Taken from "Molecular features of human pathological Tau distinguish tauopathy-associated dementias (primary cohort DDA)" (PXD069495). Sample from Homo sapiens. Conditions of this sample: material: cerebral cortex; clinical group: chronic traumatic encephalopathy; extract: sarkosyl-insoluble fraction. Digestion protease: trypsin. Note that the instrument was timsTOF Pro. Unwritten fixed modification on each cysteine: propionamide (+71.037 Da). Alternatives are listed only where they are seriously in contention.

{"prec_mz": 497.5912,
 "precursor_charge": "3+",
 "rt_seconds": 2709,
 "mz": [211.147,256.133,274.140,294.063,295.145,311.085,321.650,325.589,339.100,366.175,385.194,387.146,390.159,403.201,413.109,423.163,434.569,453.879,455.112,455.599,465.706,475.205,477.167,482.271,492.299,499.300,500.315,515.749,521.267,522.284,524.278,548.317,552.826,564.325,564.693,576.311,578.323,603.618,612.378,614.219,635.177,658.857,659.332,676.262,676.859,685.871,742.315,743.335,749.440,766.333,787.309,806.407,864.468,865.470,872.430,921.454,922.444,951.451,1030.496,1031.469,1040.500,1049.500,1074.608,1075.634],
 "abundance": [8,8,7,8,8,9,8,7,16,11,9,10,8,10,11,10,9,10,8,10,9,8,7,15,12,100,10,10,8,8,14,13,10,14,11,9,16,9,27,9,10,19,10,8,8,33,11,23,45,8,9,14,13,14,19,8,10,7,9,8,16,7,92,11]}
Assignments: {"499.300": "y4+", "1074.608": "y9+", "749.440": "y6+", "612.378": "y5+", "658.857": "y12++", "482.271": "y4-NH3+", "564.325": "y10-H2O++", "864.468": "y7+", "742.315": "b7+", "366.175": "internal LDH", "576.311": "internal PLDHL"}
Interpretation: CGNAPLDHLPLNR
Conf.: very high
PTMs: only the fixed ones
Molecular formula: C63H103N21O19S
Calculated mass: 1489.7460 Da
Precursor mass error: +3.9 ppm
Backbone bonds with an ion: 6 of 12
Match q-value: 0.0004
Protein: Aryl hydrocarbon receptor nuclear translocator 2 (ARNT2, Q9HBZ2)
Protein positions: 243-255
Organism: Homo sapiens
Precursor neutral mass: 1489.752 Da